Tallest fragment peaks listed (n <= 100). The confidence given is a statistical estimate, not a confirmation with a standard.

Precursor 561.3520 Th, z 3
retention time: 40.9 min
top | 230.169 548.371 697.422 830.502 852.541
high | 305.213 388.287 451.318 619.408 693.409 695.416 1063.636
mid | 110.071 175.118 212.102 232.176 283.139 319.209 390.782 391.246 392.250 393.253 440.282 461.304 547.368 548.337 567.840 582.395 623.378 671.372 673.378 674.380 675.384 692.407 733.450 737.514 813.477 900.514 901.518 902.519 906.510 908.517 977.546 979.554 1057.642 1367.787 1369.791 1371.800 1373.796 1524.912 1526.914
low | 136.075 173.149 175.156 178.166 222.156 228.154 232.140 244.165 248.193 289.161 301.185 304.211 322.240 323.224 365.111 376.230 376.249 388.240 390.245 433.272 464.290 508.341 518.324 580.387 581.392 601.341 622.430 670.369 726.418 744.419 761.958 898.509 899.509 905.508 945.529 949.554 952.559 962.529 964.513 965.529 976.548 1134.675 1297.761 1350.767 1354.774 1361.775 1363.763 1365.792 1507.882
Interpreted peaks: 451.318 = y1 +K[TMTpro] | 548.371 = y2 +P | 619.408 = y3 +A | 733.450 = y4 +N | 830.502 = y5 +P | 945.529 = y6 +D | 737.514 = b1 +[TMTpro]-K[TMTpro] | 852.541 = b2 +D | 1063.636 = b4 +PN | 1134.675 = b5 +A | 567.840 = b5^2+ | 813.477 = y5-17 | 283.139 = internal PNA | 305.213 = tag ion
Candidates: {"[TMTpro]-K[TMTpro]DPNAPK[TMTpro]": 0.99}
Modified residues: a TMTpro tag on the N-terminus, a TMTpro tag on K1 and a TMTpro tag on K7 | Formula: C57[13C]21H131N13[15N]6O20 | Calculated mass: 1681.0344 Da | Intensity explained: 35% | Bonds covered: 6 of 6 | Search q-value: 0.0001 | Observed mass: 1681.034 Da

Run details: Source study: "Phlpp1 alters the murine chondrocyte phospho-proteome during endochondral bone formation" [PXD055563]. The biological source of the sample is Mus musculus. Conditions of this sample: material: chondrocytes; extract: total protein (unenriched); fraction: 12. Proteolytic enzyme: trypsin. Spectra were acquired on Orbitrap Fusion Lumos.